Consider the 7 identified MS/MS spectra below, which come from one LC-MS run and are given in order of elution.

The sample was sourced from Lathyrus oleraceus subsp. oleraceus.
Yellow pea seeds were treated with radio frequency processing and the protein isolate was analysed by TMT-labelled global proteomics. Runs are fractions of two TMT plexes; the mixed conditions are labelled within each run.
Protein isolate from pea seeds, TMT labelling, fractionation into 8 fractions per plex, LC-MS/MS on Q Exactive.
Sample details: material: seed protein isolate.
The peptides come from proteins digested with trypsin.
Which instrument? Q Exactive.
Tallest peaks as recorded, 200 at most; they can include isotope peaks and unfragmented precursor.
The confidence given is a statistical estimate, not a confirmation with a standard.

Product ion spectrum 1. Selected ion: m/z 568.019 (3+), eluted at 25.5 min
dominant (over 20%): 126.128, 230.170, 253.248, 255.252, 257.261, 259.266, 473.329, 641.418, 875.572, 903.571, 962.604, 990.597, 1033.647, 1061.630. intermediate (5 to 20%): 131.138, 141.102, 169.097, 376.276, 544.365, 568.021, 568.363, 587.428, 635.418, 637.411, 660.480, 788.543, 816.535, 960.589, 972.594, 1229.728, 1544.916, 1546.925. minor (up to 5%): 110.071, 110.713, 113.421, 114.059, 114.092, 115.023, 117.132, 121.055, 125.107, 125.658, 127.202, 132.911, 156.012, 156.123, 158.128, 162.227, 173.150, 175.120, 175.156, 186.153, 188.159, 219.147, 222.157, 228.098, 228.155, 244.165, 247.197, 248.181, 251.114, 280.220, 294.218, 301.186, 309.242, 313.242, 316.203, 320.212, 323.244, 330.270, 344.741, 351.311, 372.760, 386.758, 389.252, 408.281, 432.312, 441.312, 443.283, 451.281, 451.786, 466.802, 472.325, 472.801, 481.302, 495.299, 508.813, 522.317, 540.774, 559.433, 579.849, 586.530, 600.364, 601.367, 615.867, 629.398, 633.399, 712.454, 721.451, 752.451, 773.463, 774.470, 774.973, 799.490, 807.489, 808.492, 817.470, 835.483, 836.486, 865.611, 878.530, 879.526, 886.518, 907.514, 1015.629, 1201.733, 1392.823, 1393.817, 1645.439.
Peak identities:
126.128: reporter ion
131.138: reporter ion
230.170: whole tag
294.218: b1(2+)
344.741: b2(2+)
376.276: y1
443.283: b4-18(2+)
473.329: y2
522.317: b6-18(2+)
544.365: y3
559.433: a1
568.021: prec(3+)
579.849: b7(2+)
587.428: b1
641.418: y4
660.480: a2
712.454: y5
788.543: a3
799.490: y6
816.535: b3
875.572: a4
886.518: y7
903.571: b4
962.604: a5
972.594: b5-18
990.597: b5
1033.647: a6
1061.630: b6
1201.733: a8
1229.728: b8
Leading candidate: [+229.1629]-K[+229.1629]TQSSAPAPK[+229.1629]
Estimated probability: 0.99

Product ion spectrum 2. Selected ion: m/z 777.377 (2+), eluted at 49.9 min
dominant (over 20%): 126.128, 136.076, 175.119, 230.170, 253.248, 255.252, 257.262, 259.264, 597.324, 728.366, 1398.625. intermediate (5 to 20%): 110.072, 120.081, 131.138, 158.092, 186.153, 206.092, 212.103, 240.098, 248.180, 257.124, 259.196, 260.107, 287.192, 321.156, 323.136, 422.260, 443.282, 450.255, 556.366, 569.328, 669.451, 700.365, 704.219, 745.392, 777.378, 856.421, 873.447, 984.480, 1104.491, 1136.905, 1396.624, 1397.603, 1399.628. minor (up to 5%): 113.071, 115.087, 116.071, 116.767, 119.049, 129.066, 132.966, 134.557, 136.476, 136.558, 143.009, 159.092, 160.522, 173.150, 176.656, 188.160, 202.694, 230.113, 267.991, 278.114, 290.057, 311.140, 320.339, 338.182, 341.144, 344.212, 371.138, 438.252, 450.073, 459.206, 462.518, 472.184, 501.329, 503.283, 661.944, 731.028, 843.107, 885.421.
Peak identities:
120.081: Imm-F
126.128: reporter ion
131.138: reporter ion
136.076: Imm-Y
158.092: y1-17
175.119: y1
230.170: whole tag
259.196: a1
287.192: b1
321.156: y2-17
338.182: y2
422.260: a2
450.255: b2
569.328: a3
597.324: b3
700.365: a4
728.366: b4
777.378: prec(2+)
856.421: b5
984.480: b6
1104.491: y8
Leading candidate: [+229.1629]-GYFMQQTMYR
Estimated probability: 0.99

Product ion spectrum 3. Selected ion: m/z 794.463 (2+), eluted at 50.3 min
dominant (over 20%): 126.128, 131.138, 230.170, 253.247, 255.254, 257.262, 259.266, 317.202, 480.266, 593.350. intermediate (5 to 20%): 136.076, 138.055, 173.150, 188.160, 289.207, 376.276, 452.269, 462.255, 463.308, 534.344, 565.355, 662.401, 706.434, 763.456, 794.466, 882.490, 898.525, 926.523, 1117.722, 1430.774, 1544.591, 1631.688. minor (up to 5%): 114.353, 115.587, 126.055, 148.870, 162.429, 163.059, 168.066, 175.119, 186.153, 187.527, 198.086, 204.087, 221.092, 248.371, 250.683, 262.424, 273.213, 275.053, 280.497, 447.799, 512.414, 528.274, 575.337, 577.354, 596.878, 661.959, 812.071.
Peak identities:
126.128: reporter ion
131.138: reporter ion
136.076: Imm-Y
230.170: whole tag
289.207: a1
317.202: b1
376.276: y1
452.269: a2
462.255: b2-18
463.308: y2
480.266: b2
534.344: y3
565.355: a3
575.337: b3-18
593.350: b3
662.401: y4
706.434: b4
763.456: b5
794.466: prec(2+)
882.490: y6
898.525: a6
926.523: b6
Leading candidate: [+229.1629]-SYIIGYQASK[+229.1629]
Estimated probability: 0.99

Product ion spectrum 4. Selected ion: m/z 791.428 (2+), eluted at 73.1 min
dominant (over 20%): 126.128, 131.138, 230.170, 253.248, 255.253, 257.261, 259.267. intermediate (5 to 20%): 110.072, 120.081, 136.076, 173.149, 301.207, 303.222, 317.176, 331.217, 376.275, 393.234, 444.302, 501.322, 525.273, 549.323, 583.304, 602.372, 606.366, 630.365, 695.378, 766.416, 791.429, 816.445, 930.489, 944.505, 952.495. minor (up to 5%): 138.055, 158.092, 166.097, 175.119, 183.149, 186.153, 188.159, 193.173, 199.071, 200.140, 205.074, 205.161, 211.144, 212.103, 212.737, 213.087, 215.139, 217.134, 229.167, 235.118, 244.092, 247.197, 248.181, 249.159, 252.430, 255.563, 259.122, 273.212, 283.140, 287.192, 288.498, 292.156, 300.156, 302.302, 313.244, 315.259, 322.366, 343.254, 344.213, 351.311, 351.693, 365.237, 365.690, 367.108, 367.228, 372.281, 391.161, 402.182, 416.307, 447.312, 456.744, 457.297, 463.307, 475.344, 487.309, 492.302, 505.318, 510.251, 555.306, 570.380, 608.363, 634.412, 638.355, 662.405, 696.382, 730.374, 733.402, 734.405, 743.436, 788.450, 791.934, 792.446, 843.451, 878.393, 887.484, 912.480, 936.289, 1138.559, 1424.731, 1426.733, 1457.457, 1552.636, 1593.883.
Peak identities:
126.128: reporter ion
131.138: reporter ion
230.170: whole tag
303.222: a1
331.217: b1
376.275: y1
416.307: a2
444.302: b2
501.322: b3
525.273: y2
602.372: a4
630.365: b4
638.355: y3
695.378: y4
696.382: y4 isotope
766.416: y5
788.450: a5
791.429: prec(2+)
791.934: prec(2+) isotope
816.445: b5
887.484: b6
944.505: b7
952.495: y6
1138.559: y8
Leading candidate: [+229.1629]-TLGEWAGLC[+45.9877]K[+229.1629]
Estimated probability: 0.90

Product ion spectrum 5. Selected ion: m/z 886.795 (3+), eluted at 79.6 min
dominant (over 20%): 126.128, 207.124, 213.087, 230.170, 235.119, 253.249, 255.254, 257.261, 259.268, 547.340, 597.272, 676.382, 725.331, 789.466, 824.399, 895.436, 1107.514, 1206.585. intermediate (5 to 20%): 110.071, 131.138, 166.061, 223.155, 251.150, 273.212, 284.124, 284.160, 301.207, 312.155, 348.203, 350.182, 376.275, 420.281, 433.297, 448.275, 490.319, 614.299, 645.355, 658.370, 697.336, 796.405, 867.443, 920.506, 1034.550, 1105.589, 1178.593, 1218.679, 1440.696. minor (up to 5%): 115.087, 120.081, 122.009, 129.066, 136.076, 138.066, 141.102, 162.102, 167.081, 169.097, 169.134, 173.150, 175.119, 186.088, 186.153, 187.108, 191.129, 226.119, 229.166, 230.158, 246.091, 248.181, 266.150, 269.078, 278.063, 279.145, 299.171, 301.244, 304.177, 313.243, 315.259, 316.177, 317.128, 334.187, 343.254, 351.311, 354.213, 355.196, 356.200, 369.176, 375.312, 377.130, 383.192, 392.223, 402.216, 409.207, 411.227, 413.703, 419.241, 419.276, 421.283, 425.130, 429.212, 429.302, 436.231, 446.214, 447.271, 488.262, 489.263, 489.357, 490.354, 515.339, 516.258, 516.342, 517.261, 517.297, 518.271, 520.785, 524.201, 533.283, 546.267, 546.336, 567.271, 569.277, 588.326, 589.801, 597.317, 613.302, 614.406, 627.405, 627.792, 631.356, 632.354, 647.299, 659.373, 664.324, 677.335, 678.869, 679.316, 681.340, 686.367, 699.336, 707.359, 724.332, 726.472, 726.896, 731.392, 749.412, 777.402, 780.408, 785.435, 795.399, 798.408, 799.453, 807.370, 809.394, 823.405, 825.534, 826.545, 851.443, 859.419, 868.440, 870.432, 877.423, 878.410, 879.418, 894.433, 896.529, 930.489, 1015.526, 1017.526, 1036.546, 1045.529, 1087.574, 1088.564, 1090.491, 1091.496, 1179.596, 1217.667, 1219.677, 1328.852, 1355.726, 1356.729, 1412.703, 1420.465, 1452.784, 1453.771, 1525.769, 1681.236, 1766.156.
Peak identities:
110.071: Imm-H
120.081: Imm-F
126.128: reporter ion
131.138: reporter ion
141.102: AP-28 internal
169.097: AP internal
186.088: AN internal
207.124: PH-28 internal
213.087: PD internal
223.155: HL-28 internal
230.170: whole tag
235.119: PH internal
246.091: NM internal
251.150: HL internal
273.212: a1
278.063: C[+45.9877]Q internal
284.124: APD internal
299.171: QVA internal
301.207: b1
312.155: PDV internal
317.128: ANM internal
334.187: VPH internal
348.203: PHL internal
376.275: y1
377.130: C[+45.9877]QV internal
383.192: VAPD internal
409.207: PDVP internal
419.241: PHLA internal
420.281: a2
421.283: a2 isotope
425.130: FC[+45.9877]Q internal
433.297: y2
436.231: HLAN internal
447.271: VPHL internal
448.275: b2
490.319: y3
524.201: FC[+45.9877]QV internal
533.283: PHLAN internal
546.267: PDVPH internal
547.340: y4
569.277: a3
597.272: b3
658.370: y5-18
659.373: y5-18 isotope
664.324: PHLANM internal
676.382: y5
697.336: a4
725.331: b4
726.896: y12(2+)
789.466: y6
796.405: a5
807.370: b5-17
824.399: b5
867.443: a6
868.440: a6 isotope
877.423: b6-18
878.410: b6-17
879.418: b6-17 isotope
895.436: b6
920.506: y7
1017.526: y8-17
1034.550: y8
1087.574: y9-18
1088.564: y9-17
1090.491: b8-17
1091.496: b8-17 isotope
1105.589: y9
1107.514: b8
1178.593: a9
1179.596: a9 isotope
1206.585: b9
1218.679: y10
1219.677: y10 isotope
1355.726: y11
1356.729: y11 isotope
1412.703: a11
1440.696: b11
1452.784: y12
Leading candidate: [+229.1629]-AFC[+45.9877]QVAPDVPHLANMLEGGGK[+229.1629]
Estimated probability: 0.90

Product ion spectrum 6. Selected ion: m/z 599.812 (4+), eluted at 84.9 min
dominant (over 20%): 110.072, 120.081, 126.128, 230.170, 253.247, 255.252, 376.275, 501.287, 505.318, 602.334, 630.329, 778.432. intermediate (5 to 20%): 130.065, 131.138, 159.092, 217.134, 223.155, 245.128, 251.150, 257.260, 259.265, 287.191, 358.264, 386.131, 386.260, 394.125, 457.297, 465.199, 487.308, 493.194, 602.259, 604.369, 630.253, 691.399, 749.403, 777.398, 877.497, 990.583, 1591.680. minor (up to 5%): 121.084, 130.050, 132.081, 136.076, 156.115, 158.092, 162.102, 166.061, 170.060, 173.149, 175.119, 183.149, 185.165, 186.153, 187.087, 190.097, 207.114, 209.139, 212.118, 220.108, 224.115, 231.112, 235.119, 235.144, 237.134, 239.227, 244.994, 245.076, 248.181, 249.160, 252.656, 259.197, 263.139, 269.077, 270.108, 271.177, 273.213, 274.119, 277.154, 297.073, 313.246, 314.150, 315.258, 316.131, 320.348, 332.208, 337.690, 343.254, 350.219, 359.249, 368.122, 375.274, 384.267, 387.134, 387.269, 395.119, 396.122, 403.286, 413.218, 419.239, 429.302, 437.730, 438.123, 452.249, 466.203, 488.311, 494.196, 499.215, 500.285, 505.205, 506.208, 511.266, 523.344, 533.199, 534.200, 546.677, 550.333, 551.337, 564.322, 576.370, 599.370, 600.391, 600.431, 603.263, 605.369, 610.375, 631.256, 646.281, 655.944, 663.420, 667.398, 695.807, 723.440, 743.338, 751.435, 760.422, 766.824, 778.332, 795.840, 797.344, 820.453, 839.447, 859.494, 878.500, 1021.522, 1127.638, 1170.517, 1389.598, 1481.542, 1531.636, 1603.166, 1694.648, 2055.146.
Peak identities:
110.072: Imm-H
120.081: Imm-F
121.084: Imm-F isotope
126.128: reporter ion
131.138: reporter ion
159.092: Imm-W
209.139: VH-28 internal
217.134: FP-28 internal
223.155: HL-28 internal
230.170: whole tag
237.134: VH internal
245.076: DE internal
245.128: FP internal
251.150: HL internal
259.197: a1
269.077: FC[+45.9877]-28 internal
274.119: SW internal
287.191: b1
297.073: FC[+45.9877] internal
316.131: WE internal
337.690: y3-17(2+)
350.219: VHL internal
358.264: a2
359.249: y1-17
376.275: y1
386.131: C[+45.9877]VH internal
386.260: b2
387.134: C[+45.9877]VH internal isotope
394.125: PFC[+45.9877] internal
487.308: y2-18
488.311: y2-18 isotope
493.194: PFC[+45.9877]V internal
494.196: PFC[+45.9877]V internal isotope
499.215: C[+45.9877]VHL internal
501.287: b3
505.318: y2
533.199: FC[+45.9877]VH internal
534.200: FC[+45.9877]VH internal isotope
564.322: y7(2+)
602.334: a4
630.253: PFC[+45.9877]VH internal
630.329: b4
631.256: PFC[+45.9877]VH internal isotope
691.399: y3
743.338: PFC[+45.9877]VHL internal
749.403: a5
760.422: y4-18
777.398: b5
778.432: y4
859.494: y5-18
877.497: y5
878.500: y5 isotope
990.583: y6
1021.522: b7
1127.638: y7
1170.517: b8
Leading candidate: [+229.1629]-GVDEFPFC[+45.9877]VHLVSWEK[+229.1629]
Estimated probability: 0.90

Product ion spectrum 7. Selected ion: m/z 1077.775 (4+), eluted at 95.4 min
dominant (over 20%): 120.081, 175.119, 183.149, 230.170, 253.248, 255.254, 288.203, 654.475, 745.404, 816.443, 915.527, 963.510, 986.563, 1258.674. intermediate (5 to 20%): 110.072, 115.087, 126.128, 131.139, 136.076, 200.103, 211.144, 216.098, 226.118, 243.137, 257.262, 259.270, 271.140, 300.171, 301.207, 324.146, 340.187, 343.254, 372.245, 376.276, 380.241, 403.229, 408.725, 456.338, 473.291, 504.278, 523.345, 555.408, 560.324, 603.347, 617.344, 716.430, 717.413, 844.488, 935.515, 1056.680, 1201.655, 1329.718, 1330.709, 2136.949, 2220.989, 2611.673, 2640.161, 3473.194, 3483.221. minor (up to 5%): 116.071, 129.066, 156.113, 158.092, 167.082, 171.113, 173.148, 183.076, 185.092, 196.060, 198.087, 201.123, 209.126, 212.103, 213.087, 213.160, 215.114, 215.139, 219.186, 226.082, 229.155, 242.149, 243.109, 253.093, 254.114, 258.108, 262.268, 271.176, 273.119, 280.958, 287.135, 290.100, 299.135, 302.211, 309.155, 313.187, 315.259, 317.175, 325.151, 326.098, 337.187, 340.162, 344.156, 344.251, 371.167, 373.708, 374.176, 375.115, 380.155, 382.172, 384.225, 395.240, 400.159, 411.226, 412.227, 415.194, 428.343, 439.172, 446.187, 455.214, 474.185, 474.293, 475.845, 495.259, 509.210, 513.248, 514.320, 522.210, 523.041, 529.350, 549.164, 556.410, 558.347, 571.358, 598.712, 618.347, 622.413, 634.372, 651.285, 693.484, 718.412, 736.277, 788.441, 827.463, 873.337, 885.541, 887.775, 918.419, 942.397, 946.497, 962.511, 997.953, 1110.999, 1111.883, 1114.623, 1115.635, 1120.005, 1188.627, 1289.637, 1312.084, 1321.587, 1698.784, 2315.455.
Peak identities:
110.072: Imm-H
120.081: Imm-F
126.128: reporter ion
129.066: AG internal
131.139: reporter ion
158.092: y1-17
175.119: y1
183.149: PL-28 internal
185.092: DP-28 internal
198.087: SQ-18 internal
200.103: QA internal
201.123: LS internal
211.144: PL internal
213.087: DP internal
213.160: LV internal
215.139: TL internal
216.098: SQ internal
226.118: PQ internal
230.170: whole tag
242.149: QL internal
253.093: DH internal
258.108: EAG internal
271.140: QAA internal
271.176: y2-17
273.119: SGQ internal
287.135: SQA internal
288.203: y2
290.100: SSD internal
301.207: b1
302.211: b1 isotope
313.187: AQL internal
324.146: HW internal
325.151: HW internal isotope
340.187: PLE internal
344.156: SGQA internal
344.251: a2
372.245: b2
375.115: PQC[+45.9877] internal
384.225: AAQL internal
400.159: FDH internal
403.229: y3
411.226: PLEA internal
412.227: PLEA internal isotope
439.172: DHW internal
455.214: DPLE internal
473.291: b3
474.185: PQC[+45.9877]V internal
474.293: b3 isotope
504.278: y4
560.324: b4
603.347: y5
617.344: b5
618.347: b5 isotope
716.430: y6
717.413: a6
718.412: a6 isotope
736.277: PQC[+45.9877]VFD internal
745.404: b6
788.441: a7
816.443: b7
827.463: y7-17
844.488: y7
915.527: y8
918.419: b15(2+)
935.515: a8
963.510: b8
986.563: y9
1114.623: y10
1115.635: y10 isotope
1188.627: b10
1201.655: y11
1258.674: y12
1312.084: b22-17(2+)
1329.718: y13
1698.784: b14
2136.949: b17
2640.161: b22
Leading candidate: [+229.1629]-AATSGQAFPQC[+45.9877]VFDHWDTLSSDPLEAGSQAAQLVTDIR
Estimated probability: 0.90